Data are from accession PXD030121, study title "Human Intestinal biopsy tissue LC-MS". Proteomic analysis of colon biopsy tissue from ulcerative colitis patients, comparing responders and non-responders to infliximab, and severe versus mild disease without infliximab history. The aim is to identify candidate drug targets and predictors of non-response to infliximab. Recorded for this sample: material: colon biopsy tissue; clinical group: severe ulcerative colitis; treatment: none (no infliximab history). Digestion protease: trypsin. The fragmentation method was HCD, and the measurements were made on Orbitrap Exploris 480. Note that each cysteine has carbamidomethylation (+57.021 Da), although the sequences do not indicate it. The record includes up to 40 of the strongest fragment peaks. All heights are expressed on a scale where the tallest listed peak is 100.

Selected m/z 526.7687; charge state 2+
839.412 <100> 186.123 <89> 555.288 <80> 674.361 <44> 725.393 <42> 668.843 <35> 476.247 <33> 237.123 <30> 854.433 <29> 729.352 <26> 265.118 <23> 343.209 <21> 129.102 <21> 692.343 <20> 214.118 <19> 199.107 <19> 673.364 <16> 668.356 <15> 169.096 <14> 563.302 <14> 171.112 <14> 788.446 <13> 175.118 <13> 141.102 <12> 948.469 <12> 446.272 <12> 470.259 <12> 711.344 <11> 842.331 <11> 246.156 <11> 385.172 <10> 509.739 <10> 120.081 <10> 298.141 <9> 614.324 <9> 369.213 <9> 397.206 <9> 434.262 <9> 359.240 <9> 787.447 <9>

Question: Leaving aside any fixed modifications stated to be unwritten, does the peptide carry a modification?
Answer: No, none to report.

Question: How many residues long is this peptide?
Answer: It has 10 residues.

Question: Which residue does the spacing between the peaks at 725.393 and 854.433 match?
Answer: The difference is 129.040, which corresponds to glutamate (E), residue mass 129.043.

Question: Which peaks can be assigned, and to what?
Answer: 171.112 is a2 | 175.118 is y1 | 199.107 is b2 | 343.209 is y3 | 385.172 is b4 | 397.206 is int. PEGL | 476.247 is y9++ | 555.288 is y5 | 725.393 is y7 | 854.433 is y8

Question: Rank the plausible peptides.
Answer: TPEGLPDAPR
Match probability: 99%

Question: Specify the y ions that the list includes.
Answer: y1, y3, y5, y7, y8 and y9.